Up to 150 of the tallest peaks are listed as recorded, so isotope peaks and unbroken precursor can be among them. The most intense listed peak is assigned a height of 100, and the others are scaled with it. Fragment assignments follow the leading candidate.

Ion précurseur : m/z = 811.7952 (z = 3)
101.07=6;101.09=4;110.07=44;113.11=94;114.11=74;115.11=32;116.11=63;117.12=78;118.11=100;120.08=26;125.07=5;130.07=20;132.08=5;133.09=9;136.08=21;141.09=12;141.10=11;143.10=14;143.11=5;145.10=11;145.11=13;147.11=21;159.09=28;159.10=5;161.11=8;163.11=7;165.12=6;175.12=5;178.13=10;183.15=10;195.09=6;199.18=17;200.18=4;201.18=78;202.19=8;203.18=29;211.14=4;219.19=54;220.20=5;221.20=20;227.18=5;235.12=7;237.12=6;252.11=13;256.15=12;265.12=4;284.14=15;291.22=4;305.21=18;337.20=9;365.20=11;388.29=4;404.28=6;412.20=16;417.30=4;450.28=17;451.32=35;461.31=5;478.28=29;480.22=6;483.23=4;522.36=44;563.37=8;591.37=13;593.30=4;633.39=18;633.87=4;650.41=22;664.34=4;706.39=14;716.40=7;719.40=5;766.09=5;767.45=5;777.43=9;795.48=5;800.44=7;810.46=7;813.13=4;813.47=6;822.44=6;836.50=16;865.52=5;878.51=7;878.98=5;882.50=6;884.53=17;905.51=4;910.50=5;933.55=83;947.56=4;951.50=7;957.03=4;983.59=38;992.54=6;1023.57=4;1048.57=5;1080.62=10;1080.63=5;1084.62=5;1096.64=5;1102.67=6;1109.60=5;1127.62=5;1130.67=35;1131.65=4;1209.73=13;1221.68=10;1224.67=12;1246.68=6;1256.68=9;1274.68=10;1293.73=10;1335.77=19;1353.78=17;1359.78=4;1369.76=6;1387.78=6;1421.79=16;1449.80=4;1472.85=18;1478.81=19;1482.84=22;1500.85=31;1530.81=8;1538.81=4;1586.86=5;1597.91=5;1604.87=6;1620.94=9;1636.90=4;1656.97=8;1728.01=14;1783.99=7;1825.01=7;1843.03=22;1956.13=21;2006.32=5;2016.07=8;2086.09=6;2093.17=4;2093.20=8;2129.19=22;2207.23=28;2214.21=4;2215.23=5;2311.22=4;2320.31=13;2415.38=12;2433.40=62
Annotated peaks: 451.32 [y1]; 522.36 [y2]; 650.41 [y3]; 836.50 [y4]; 933.55 [y5]; 1080.62 [y6]; 1224.67 [y8]; 1656.97 [y9]; 1728.01 [y10]; 1843.03 [y11]; 1956.13 [y12]; 2093.20 [y13]; 2207.23 [y15]; 2320.31 [y16]; 227.18 [b2]; 478.28 [b5]; 591.37 [b6]; 706.39 [b7]; 777.43 [b8]; 1209.73 [b9]; 633.87 [b10(2+)]; 1353.78 [b11]; 1500.85 [b12]; 1597.91 [b13]; 1783.99 [b14]; 633.39 [y3-NH3]; 1825.01 [y11-H2O]; 1335.77 [b11-H2O]; 1482.84 [b12-H2O]; 199.18 [a2]; 450.28 [a5]; 1472.85 [a12]; 2433.40 [p]; 195.09 [internal-GH]; 252.11 [internal-GGH]; 256.15 [internal-PW-CO]; 284.14 [internal-PW]; 365.20 [internal-LGGH]; 412.20 [internal-PWQ]; 101.07 [Q immonium]; 110.07 [H immonium]; 159.09 [W immonium]; 305.21 [cleaved tag]; 113.11 [tag reporter]; 114.11 [tag reporter]; 115.11 [tag reporter]; 116.11 [tag reporter]; 117.12 [tag reporter]; 118.11 [tag reporter]; 200.18 [a2+i]
Match: ILGGHLDAK[iTRAQ8plex]GSFPWQAK[iTRAQ8plex] 99%
Share of listed intensity explained: 57%; Backbone bonds with an ion: 15 of 16; Observed mass: 2432.364 Da; Order taken from the database: none

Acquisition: The sample comes from Homo sapiens. Sample details: material: wound scraping; clinical group: neuropathic diabetic foot ulcer. The peptides result from digestion with trypsin. The spectra were recorded on Q Exactive. Fragments with a clear isotope pattern were recalculated as singly charged ions.